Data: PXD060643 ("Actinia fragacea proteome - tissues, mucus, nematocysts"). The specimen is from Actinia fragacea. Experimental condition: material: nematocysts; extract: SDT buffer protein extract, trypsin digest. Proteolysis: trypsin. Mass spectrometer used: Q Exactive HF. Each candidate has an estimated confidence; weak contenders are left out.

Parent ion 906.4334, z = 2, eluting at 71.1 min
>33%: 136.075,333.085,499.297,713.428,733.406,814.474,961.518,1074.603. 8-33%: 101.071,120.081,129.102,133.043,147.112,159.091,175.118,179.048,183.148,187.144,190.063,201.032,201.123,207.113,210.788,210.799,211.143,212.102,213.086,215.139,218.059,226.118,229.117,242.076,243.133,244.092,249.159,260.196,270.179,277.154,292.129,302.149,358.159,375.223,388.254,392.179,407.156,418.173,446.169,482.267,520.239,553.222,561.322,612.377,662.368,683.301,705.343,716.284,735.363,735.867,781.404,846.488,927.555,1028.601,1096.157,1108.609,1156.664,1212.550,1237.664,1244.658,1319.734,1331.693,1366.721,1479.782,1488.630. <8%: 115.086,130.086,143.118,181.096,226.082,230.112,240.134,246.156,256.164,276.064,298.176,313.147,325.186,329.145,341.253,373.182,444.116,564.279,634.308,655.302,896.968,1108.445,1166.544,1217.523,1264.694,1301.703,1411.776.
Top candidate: GC[+57.0215]DIEYIDIATSVDLK
Estimated probability: 90%
Theoretical neutral mass: 1810.8659 Da; Share of listed intensity explained: 33%; Backbone bonds with an ion: 13 of 15; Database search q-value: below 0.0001
Peak annotations:
  147.11 y1 +K
  260.20 y2 +L
  375.22 y3 +D
  561.32 y5 +SV
  662.37 y6 +T
  733.41 y7 +A
  846.49 y8 +I
  961.52 y9 +D
  1074.60 y10 +I
  1237.66 y11 +Y
  1479.78 y13 +IE
  218.06 b2 +GC[+57.0215]
  333.09 b3 +D
  446.17 b4 +I
  129.10 y1-H2O
  130.09 y1-NH3
  190.06 a2
  418.17 a4
  358.16 internal DIE
  392.18 internal YID
  133.04 C(cam) immonium
  136.08 Y immonium